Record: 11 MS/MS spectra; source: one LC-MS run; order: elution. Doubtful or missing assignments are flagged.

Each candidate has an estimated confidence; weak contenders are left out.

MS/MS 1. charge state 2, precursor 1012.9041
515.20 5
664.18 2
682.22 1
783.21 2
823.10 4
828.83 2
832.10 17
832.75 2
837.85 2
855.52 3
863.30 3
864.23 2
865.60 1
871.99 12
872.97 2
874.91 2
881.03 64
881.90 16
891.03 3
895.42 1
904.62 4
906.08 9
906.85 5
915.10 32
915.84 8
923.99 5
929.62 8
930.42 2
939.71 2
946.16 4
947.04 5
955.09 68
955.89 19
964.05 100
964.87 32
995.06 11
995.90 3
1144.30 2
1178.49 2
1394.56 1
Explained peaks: 515.20 is y5; 682.22 is y6; 783.21 is y8-H3PO4; 832.10 is y16-H3PO4^2; 855.52 is b16-H3PO4^2; 863.30 is y8-H2O; 871.99 is y16-H2O^2; 881.03 is y16^2; 891.03 is b17-H3PO4^2; 929.62 is y17^2; 964.05 is p-H3PO4^2; 1144.30 is b10; 1178.49 is y11
Top candidate: S(+79.97)PSEAKS(+79.97)PAEAKS(+79.97)PAEAK
Match confidence: leaning, 65%
Alternative assignments: S(+79.97)PS(+79.97)EAKSPAEAKS(+79.97)PAEAK - doubtful, 20%; SPS(+79.97)EAKS(+79.97)PAEAKS(+79.97)PAEAK - doubtful, 10%
Positional isomers that this scan does not fully resolve.
Taxon: Mus musculus

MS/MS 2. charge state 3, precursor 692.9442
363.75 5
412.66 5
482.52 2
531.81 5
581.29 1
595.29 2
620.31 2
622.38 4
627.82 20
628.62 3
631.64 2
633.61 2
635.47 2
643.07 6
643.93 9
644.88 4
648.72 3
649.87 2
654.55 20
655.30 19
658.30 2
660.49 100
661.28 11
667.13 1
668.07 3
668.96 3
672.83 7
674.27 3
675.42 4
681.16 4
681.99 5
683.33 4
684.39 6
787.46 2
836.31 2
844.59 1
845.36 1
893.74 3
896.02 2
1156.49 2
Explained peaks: 363.75 is y7-H3PO4^2; 412.66 is y7^2; 531.81 is y9^2; 595.29 is y5-NH3; 631.64 is y11^2; 660.49 is p-H3PO4^3; 684.39 is b12-H3PO4^2
Top candidate: YKNS(+79.97)LETVGT(+79.97)PDS(+79.97)GRGR
Match confidence: fairly confident, 85%
Alternative assignments: YKNSLET(+79.97)VGT(+79.97)PDS(+79.97)GRGR - doubtful, 10%
Positional isomers that this scan does not fully resolve.
Explained intensity: 44%
Taxon: Mus musculus

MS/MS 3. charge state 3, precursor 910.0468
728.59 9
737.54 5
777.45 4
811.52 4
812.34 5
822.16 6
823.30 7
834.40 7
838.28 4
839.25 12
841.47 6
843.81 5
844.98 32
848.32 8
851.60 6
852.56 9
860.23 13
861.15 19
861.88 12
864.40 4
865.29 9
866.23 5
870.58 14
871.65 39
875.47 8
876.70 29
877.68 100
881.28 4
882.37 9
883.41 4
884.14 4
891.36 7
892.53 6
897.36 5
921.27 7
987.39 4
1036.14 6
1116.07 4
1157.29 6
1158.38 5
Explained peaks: 728.59 is y13-H3PO4^2; 812.34 is b8; 870.58 is b16^2; 871.65 is y23^3; 875.47 is y15^2; 877.68 is p-H3PO4^3; 891.36 is y8-H3PO4; 1036.14 is y18^2
Top candidate: DIATEKPGS(+79.97)PVKST(+79.97)PAS(+79.97)PVQS(+79.97)PSK
Match confidence: doubtful, 25%
Alternative assignments: DIATEKPGS(+79.97)PVKS(+79.97)TPAS(+79.97)PVQS(+79.97)PSK - doubtful, 15%; DIATEKPGS(+79.97)PVKST(+79.97)PAS(+79.97)PVQSPS(+79.97)K - doubtful, 5%; something else - tentative, 55%
Positional isomers that this scan does not fully resolve.

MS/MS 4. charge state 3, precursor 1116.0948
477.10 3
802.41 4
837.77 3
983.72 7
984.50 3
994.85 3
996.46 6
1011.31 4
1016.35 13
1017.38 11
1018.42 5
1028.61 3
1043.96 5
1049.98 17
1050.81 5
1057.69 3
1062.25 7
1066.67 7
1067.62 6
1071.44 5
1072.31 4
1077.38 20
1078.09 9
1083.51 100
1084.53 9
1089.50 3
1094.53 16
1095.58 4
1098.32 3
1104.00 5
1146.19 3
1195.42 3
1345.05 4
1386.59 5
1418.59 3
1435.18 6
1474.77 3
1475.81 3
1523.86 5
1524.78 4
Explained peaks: 477.10 is y4; 802.41 is y14^2; 837.77 is y15^2; 996.46 is y18^2; 1016.35 is y27^3; 1049.98 is y28^3; 1083.51 is p-H3PO4^3; 1146.19 is y21-H3PO4^2; 1345.05 is y24^2; 1418.59 is y25^2; 1435.18 is b26^2; 1474.77 is y27-H3PO4^2; 1523.86 is y27^2
Top candidate: TPTPLM(+15.99)ANDS(+79.97)TETSEAGEEEEDHEGDSENK as its M+1 isotope
Match confidence: tentative, 50%
Alternative assignments: TPTPLM(+15.99)ANDST(+79.97)ETSEAGEEEEDHEGDSENK as its M+1 isotope - doubtful, 15%; TPTPLM(+15.99)ANDSTETS(+79.97)EAGEEEEDHEGDSENK as its M+1 isotope - doubtful, 10%; something else - doubtful, 25%
Positional isomers that this scan does not fully resolve.

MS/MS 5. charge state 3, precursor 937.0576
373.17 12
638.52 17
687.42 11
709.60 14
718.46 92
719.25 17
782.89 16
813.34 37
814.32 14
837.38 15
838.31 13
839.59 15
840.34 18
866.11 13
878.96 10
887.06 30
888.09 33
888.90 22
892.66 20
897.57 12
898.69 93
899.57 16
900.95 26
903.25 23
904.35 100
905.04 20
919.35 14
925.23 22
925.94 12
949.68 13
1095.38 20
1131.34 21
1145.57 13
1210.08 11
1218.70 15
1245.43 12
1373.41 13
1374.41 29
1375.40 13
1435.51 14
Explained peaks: 373.17 is y3; 638.52 is b12-H3PO4^2; 687.42 is b12^2; 718.46 is y12^2; 782.89 is y13^2; 813.34 is y7; 814.32 is y7+i; 839.59 is y14^2; 898.69 is b16-H2O^2; 904.35 is p-H3PO4^3; 949.68 is b17-H3PO4^2; 1095.38 is y9; 1218.70 is b21^2; 1373.41 is b12; 1435.51 is y12
Top candidate: ITNHEDGS(+79.97)PVNEPNETT(+79.97)PLTEPEK as its M+1 isotope
Match confidence: tentative, 45%
Alternative assignments: ITNHEDGS(+79.97)PVNEPNET(+79.97)TPLTEPEK as its M+1 isotope - doubtful, 20%; IT(+79.97)N(+0.98)HEDGSPVNEPNETT(+79.97)PLTEPEK - doubtful, 10%; IT(+79.97)NHEDGSPVNEPNETT(+79.97)PLTEPEK as its M+1 isotope - doubtful, 5%; something else - doubtful, 20%
Taxon: Mus musculus

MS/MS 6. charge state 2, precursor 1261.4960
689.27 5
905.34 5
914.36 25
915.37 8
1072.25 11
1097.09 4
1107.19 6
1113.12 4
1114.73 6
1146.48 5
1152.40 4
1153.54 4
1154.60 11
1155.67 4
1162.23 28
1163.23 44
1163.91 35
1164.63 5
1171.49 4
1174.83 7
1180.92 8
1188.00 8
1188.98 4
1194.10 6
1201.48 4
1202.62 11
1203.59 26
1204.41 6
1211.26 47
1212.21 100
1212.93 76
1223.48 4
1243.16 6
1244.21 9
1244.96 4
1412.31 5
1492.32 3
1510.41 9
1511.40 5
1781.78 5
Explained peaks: 689.27 is y6; 905.34 is b9-H3PO4; 914.36 is y8 or b8-H2O; 1153.54 is b10-NH3; 1201.48 is b11-H3PO4; 1212.21 is p-H3PO4^2; 1223.48 is y11; 1510.41 is b14-H3PO4; 1511.40 is b14-H3PO4+i
Top candidate: LPAPQEDT(+79.97)AS(+79.97)EAGT(+79.97)PQGEVQTR
Match confidence: leaning, 70%
Alternative assignments: something else - doubtful, 30%

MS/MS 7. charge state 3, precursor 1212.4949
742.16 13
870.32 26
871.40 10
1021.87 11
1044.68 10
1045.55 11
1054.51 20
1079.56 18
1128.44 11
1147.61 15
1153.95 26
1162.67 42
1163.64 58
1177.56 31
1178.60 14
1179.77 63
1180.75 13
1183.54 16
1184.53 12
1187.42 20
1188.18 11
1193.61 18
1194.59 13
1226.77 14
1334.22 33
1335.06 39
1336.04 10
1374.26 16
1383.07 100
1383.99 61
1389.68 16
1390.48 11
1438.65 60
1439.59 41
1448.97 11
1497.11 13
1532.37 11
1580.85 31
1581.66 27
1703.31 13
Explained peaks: 742.16 is b7; 870.32 is b8; 871.40 is b8+i; 1054.51 is b10; 1079.56 is y19-H3PO4^2; 1128.44 is y19^2; 1177.56 is y21-H3PO4^2 or y20^2; 1179.77 is p-H3PO4^3; 1183.54 is b11; 1184.53 is b11+i; 1226.77 is y21^2; 1334.22 is y24-H3PO4^2 or y23^2; 1374.26 is y24-H2O^2; 1383.07 is y24^2; 1532.37 is y27^2; 1580.85 is y28^2
Top candidate: VMDEPAVQPSEPVS(+79.97)PSC(+57.02)DYDTETDEAKEDDAK as its M+1 isotope
Match confidence: leaning, 80%
Alternative assignments: something else - doubtful, 20%

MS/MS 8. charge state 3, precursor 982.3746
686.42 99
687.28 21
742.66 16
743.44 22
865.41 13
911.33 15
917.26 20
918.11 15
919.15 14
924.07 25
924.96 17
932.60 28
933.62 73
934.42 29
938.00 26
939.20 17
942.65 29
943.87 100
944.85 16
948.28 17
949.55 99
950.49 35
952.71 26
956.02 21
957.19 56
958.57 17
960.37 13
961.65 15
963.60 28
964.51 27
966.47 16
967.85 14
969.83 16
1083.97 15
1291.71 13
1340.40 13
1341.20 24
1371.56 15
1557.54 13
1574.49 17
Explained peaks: none
Top candidate: no reliable match

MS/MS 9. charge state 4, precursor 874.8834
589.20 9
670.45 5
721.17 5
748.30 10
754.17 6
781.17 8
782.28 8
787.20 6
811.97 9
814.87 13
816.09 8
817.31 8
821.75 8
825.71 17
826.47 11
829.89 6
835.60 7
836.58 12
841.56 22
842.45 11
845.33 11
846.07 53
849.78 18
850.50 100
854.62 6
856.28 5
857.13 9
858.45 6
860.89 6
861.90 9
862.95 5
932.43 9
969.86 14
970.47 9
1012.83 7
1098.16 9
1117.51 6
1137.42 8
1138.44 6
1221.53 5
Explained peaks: 589.20 is y6; 811.97 is b14-H3PO4^2; 850.50 is p-H3PO4^4; 856.28 is y9-NH3; 860.89 is b14^2; 969.86 is b25^3; 1221.53 is b21-H2O^2
Top candidate: YS(+79.97)GHDDLIRSDVS(+79.97)DISTHTVTYGNIEGNAAK as its M+1 isotope
Match confidence: doubtful, 10%
Alternative assignments: YS(+79.97)GHDDLIRS(+79.97)DVSDISTHTVTYGNIEGNAAK as its M+1 isotope - doubtful, 10%; YSGHDDLIRS(+79.97)DVS(+79.97)DISTHTVTYGNIEGNAAK as its M+1 isotope - doubtful, 10%; something else - leaning, 70%
Positional isomers that this scan does not fully resolve.

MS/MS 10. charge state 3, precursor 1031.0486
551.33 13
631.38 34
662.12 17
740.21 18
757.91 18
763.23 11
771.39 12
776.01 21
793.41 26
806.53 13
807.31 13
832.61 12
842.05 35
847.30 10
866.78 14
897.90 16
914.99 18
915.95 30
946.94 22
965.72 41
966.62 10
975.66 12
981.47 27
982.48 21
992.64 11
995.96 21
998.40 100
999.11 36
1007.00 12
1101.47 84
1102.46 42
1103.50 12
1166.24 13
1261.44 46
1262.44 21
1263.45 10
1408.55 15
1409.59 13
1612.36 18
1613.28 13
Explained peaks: 551.33 is y10^2; 631.38 is y11^2; 740.21 is y13^2; 757.91 is b13-H3PO4^2; 763.23 is y7; 771.39 is b12^2; 776.01 is y14^2 or b7-H3PO4; 793.41 is b14-H3PO4^2; 806.53 is b13^2; 832.61 is y15^2; 842.05 is b14^2; 866.78 is b15-H3PO4^2; 915.95 is b15^2; 946.94 is b16-H3PO4^2; 995.96 is b16^2; 998.40 is p-H3PO4^3; 1101.47 is y10; 1102.46 is y10+i; 1261.44 is y11; 1262.44 is y11+i; 1408.55 is y12; 1409.59 is y12+i; 1612.36 is b13; 1613.28 is b13+i
Top candidate: ATDS(+79.97)HS(+79.97)DS(+79.97)EEELAAFC(+57.02)PQLDDSTVAR
Match confidence: doubtful, 35%
Alternative assignments: AT(+79.97)DSHS(+79.97)DS(+79.97)EEELAAFC(+57.02)PQLDDSTVAR - doubtful, 15%; AT(+79.97)DS(+79.97)HSDS(+79.97)EEELAAFC(+57.02)PQLDDSTVAR - doubtful, 15%; AT(+79.97)DS(+79.97)HS(+79.97)DSEEELAAFC(+57.02)PQLDDSTVAR - doubtful, 15%; something else - doubtful, 20%
Positional isomers that this scan does not fully resolve.
Taxon: Mus musculus

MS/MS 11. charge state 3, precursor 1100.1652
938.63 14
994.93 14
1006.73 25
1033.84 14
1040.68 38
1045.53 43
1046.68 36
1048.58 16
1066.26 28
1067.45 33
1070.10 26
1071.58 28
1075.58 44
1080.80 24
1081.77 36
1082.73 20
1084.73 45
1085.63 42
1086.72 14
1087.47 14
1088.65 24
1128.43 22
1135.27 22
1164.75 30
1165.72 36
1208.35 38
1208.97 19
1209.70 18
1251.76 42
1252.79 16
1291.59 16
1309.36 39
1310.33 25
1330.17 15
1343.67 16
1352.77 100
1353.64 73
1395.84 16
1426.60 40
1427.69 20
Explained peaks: 938.63 is y16^2; 994.93 is y17^2; 1075.58 is y10-H3PO4; 1164.75 is y20^2; 1208.35 is y21^2; 1251.76 is y22^2; 1291.59 is b12-H2O; 1309.36 is y23^2 or b12; 1352.77 is y24^2; 1426.60 is y25^2
Top candidate: ESETFSDSSPIEIIDEFPTFVSAKDDS(+79.97)PK as its M+1 isotope
Match confidence: tentative, 60%
Alternative assignments: ESETFSDSSPIEIIDEFPTFVS(+79.97)AKDDSPK as its M+1 isotope - doubtful, 15%; ESETFSDSSPIEIIDEFPT(+79.97)FVSAKDDSPK as its M+1 isotope - doubtful, 5%; something else - doubtful, 20%
Positional isomers that this scan does not fully resolve.
Taxon: Mus musculus

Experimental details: Taxon: Mus musculus. Hippocampus lysed in 2% SDS with protease/phosphatase inhibitors, FASP digestion with LysC/trypsin, C18 desalting, TiO2 phosphopeptide enrichment; 300 ng injected, randomized; NanoAcquity UPLC with Orbitrap Elite LC-MS/MS. Experimental condition: material: hippocampus; time: 9 months of age; extract: TiO2-enriched phosphopeptides. For digestion, trypsin was used. Note that the data were acquired on LTQ Orbitrap Elite with CID fragmentation. Fragments were measured at unit resolution, so match them within 0.5 m/z.